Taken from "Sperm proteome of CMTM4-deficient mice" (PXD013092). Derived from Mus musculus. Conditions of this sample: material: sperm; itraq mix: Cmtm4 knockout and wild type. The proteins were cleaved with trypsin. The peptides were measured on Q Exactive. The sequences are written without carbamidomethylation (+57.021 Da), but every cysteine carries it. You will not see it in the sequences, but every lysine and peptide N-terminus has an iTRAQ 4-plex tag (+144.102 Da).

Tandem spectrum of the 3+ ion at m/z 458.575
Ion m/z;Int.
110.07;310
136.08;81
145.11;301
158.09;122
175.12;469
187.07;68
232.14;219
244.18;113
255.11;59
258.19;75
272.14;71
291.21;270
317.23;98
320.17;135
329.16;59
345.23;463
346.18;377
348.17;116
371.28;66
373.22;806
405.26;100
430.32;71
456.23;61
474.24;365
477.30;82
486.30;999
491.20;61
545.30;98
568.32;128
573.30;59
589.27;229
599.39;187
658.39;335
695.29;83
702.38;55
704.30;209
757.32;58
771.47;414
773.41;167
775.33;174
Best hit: VEIIAN[Deamidated]DQGNR
Estimated confidence: very high, 99%
Also possible: n/a
Chemical formula: C54[13C]3H96N17[15N]O21
Bonds covered: 9 of 10
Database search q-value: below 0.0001
Measured neutral mass: 1372.703 Da
Order not shown by the fragments: G9-N10
Fragment ions: {"145.11": "tag ion", "158.09": "y1-NH3", "175.12": "y1", "187.07": "internal-AN[Deamidated]", "244.18": "b1", "272.14": "y2-NH3", "329.16": "y3-NH3", "345.23": "a2", "346.18": "y3", "373.22": "b2", "456.23": "y4-H2O", "474.24": "y4", "486.30": "b3", "589.27": "y5", "599.39": "b4", "704.30": "y6", "757.32": "y7-H2O", "775.33": "y7"}